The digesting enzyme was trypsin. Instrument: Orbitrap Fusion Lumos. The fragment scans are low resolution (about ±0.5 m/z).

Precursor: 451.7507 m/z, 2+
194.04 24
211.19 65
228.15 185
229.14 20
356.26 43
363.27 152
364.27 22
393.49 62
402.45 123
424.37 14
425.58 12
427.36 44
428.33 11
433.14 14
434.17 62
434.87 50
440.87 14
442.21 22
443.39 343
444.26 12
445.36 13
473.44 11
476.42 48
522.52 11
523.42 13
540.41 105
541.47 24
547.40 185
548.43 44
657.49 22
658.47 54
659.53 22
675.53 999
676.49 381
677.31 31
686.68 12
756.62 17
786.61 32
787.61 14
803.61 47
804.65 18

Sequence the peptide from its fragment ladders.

Neutral mass 901.487 Da (precursor m/z 451.7507, 2+).

y series | from C-terminus | start H2O + H+ (19.018):
y 363.27: +344.25 = an unread stretch
y 476.42: +113.15 = L/I
y 547.40: +70.98 = A
y 675.53: +128.13 = K/Q
y 803.61: +128.08 = K/Q
Delta (MH+ - last y): 98.88 = V

Beginning at a proton (1.007), read the b ions from the N-terminus:
b2 228.15: +227.14 = a gap that may be A + R, or K/Q + V, or L/I + N (this step gives no order)
b3 356.26: +128.11 = K/Q
b4 427.36: +71.10 = A
b5 540.41: +113.05 = L/I
The whole peptide (MH+ - H2O) lies 344.07 above the last b ion, matching an unread stretch

Combined: V(K/Q)(K/Q)AL{344.25}. These steps give only the mass of each gap. L is written for L/I.

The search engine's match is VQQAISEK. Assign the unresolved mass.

SEK accounts for the 344.25 gap (calc. 344.170).
Calculated mass 901.487 Da; observed 901.487 Da.

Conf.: firm
Peak annotations: 675.53: y6 | 676.49: y6 13C | 228.15: b2 | 547.40: y5 | 363.27: y3 | 402.45: y7++ | 540.41: b5 | 211.19: b2-NH3 | 658.47: y6-NH3 | 476.42: y4 | 803.61: y7 | 427.36: b4 | 548.43: y5 13C | 356.26: b3 | 541.47: b5 13C | 364.27: y3 13C | 659.53: y6-NH3 13C | 657.49: y6-H2O | 804.65: y7 13C | 428.33: b4 13C